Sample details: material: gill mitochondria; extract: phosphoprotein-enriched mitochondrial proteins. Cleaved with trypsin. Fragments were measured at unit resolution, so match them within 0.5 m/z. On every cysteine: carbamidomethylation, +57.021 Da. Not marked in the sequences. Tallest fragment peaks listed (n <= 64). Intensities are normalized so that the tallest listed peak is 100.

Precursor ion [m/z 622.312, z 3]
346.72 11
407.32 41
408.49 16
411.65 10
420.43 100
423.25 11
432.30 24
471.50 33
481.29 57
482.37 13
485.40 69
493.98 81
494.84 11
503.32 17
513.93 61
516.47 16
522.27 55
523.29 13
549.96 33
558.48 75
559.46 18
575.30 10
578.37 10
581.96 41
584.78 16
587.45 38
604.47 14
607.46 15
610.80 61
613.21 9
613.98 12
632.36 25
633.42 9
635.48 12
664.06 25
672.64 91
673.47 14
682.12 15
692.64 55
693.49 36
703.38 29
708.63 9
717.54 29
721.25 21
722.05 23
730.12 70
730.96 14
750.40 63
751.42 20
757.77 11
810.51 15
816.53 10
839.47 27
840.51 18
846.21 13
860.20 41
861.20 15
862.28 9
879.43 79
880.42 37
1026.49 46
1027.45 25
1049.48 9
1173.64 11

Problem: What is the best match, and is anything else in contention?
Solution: RIPNPNFFEDLDPYK (firm, 99%)

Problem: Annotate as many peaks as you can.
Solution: y3 407.32; y4 522.27; y6 750.40; y7 879.43; y8 1026.49; y8(2+) 513.93; y9 1173.64; y9(2+) 587.45; b4 481.29; b5 578.37; b6(2+) 346.72; b7 839.47; b7(2+) 420.43; b8(2+) 493.98; b9(2+) 558.48; b11(2+) 672.64; b12(2+) 730.12; b14(2+) 860.20; y5 or y10-18(2+) 635.48; y3 M+1 408.49; b4 M+1 482.37; y4 M+1 523.29; y6 M+1 751.42; b7 M+1 840.51; y7 M+1 880.42; y8 M+1 1027.45

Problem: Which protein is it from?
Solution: Calnexin (A0A8W8L8I4), residues 444 to 458; it is shared, with other genes numbering 9.

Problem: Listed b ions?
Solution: b4, b5, b6, b7, b8, b9, b11, b12 and b14.

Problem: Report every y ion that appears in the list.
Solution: y3, y4, y6, y7, y8 and y9.

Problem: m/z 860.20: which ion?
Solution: m/z 860.20 is labelled b14(2+), which refers to the first 14 residues (RIPNPNFFEDLDPY), charge 2+.